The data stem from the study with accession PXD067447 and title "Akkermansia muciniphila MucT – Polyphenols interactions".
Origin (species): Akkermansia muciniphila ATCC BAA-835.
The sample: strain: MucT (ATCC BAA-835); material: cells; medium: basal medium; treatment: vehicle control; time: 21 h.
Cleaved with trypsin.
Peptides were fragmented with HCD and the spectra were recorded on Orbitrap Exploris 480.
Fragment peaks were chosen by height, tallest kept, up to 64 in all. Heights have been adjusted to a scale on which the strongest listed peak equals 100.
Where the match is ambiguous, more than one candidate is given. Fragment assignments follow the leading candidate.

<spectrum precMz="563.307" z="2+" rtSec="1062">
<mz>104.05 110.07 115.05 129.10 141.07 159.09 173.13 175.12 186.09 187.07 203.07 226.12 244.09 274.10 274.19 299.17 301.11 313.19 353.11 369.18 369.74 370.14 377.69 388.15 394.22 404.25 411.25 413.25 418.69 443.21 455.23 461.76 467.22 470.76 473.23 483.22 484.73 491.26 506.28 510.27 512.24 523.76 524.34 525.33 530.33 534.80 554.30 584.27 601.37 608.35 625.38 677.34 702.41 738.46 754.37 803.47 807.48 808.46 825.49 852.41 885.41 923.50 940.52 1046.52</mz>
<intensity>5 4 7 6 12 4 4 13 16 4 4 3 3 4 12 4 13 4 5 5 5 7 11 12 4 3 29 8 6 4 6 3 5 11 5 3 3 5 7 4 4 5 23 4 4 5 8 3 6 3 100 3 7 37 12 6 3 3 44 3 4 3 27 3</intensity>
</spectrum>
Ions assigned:
625.38  y5
825.49  y7
738.46  y6
411.25  y3
940.52  y8
524.34  y4
186.09  b3
175.12  y1
301.11  b4
388.15  b5
274.19  y2
470.76  y8^2
554.30  parent-H2O^2
413.25  y7^2
506.28  y9^2
370.14  b5-H2O
115.05  b2
534.80  y10^2
369.74  y6^2
187.07  AD internal
274.10  ADS internal
313.19  y5^2
110.07  Imm-H
203.07  DS internal
394.22  y3-NH3
244.09  GAD internal
584.27  b7-H2O
608.35  y5-NH3
923.50  y8-NH3
404.25  y7-H2O^2
808.46  y7-NH3
483.22  b6-H2O
852.41  b9
461.76  y8-H2O^2
807.48  y7-H2O
Best candidate: GGADSITLHVR (very high)
Elemental formula: C47H80N16O16 | Calculated monoisotopic mass: 1124.5938 Da | Cleavages seen: 10 of 10 | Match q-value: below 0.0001 | Source protein: Pyridoxine 5'-phosphate synthase (pdxJ, B2URE7) | Position in protein: 41-51 | Organism: Akkermansia muciniphila